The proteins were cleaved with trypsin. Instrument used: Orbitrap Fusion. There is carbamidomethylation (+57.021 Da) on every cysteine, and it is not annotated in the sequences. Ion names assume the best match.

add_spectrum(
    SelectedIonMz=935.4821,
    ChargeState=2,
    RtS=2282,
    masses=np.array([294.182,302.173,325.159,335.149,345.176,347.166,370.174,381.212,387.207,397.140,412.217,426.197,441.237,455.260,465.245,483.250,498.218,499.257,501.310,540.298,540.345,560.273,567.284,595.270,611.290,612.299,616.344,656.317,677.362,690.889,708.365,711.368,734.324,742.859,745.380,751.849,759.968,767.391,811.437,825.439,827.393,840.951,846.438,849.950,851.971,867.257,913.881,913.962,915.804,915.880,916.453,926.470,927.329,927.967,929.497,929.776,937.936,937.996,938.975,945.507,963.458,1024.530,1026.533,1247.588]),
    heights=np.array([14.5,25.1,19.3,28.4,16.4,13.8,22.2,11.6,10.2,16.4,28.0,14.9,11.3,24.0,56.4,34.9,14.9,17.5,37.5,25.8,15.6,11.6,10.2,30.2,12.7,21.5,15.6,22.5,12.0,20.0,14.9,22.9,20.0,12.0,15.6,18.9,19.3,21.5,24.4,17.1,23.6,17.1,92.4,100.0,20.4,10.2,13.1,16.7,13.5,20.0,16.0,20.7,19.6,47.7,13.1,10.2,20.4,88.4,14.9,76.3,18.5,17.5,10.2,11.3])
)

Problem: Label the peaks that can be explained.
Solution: y(16)++ (849.95); y(8) (846.44); y(9) (945.51); b(5)-H2O (465.25); y(5) (501.31); b(5) (483.25); b(6)-NH3 (595.27); a(5) (455.26); b(7) (711.37); b(4) (370.17); b(6) (612.30); precursor-H2O++ (926.47); b(10) (1024.53); y(16)-H2O++ (840.95); y(6) (616.34); y(7) (745.38); int(PTIE) (441.24)

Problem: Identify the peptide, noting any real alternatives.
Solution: GNPTIEVDVVTEN(deam)GVLGR (0.99)

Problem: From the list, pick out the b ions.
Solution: b4, b5, b6, b7 and b10.

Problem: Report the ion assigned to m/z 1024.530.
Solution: Identity of m/z 1024.530: b(10) - the first 10 residues (GNPTIEVDVV), charge 1+.

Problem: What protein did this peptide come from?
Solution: Enolase (eno, A0A1G5J9T9, Flavobacterium anhuiense), residues 17 to 34.